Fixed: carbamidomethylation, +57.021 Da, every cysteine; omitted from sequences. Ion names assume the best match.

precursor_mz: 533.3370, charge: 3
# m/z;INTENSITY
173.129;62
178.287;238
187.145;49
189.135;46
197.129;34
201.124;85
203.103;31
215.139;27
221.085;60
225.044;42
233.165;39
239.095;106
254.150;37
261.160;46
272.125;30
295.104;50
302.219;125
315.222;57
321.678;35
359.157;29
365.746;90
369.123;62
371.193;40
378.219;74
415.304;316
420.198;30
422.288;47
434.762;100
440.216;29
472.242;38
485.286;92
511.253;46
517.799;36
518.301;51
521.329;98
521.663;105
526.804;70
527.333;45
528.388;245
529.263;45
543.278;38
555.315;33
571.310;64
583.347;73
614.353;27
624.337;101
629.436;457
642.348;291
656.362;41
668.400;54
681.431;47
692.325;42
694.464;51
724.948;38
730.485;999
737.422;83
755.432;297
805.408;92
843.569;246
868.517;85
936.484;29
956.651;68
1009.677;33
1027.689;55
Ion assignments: 189.135: y1 +R(me) | 302.219: y2 +L | 415.304: y3 +L | 528.388: y4 +L | 629.436: y5 +T | 315.222: y5²⁺ | 730.485: y6 +T | 365.746: y6²⁺ | 843.569: y7 +I | 422.288: y7²⁺ | 956.651: y8 +L | 1027.689: y9 +A | 201.124: b2 +LS | 472.242: b5 +AAE | 571.310: b6 +V | 642.348: b7 +A | 755.432: b8 +L | 868.517: b9 +I | 1009.677: y9-H2O | 254.150: b3-H2O | 624.337: b7-H2O | 737.422: b8-H2O | 173.129: a2 | 614.353: a7 | 527.333: precursor-H2O³⁺ | 187.145: int(IT-CO) | 197.129: int(IT-H2O) | 203.103: int(TT) | 215.139: int(IT) | 272.125: int(AAE) | 359.157: int(SAAE) | 371.193: int(AAEV)
Assignment: LSAAEVALITTLLLR(me) [fairly high, 90%]
Elemental formula: C73H132N18O21
Error: +4.8 ppm
Backbone bonds with an ion: 11 of 14
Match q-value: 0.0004
Measured neutral mass: 1596.989 Da
Residues the ladder does not order: L1-S2, A3-E5

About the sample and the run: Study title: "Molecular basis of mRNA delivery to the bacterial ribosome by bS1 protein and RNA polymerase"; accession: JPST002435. Sample origin: Escherichia coli. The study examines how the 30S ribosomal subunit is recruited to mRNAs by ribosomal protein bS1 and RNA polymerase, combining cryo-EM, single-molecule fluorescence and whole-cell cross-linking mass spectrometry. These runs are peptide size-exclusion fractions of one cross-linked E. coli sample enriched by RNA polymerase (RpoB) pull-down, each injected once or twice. Whole-cell cross-linking of E. coli, RpoB pull-down, digestion, peptide size-exclusion chromatography fractionation; LC-MS/MS on Orbitrap Fusion Lumos. Sample conditions: fraction: peptide SEC fraction 8. Digested with trypsin. Which instrument and fragmentation? Orbitrap Fusion Lumos and HCD.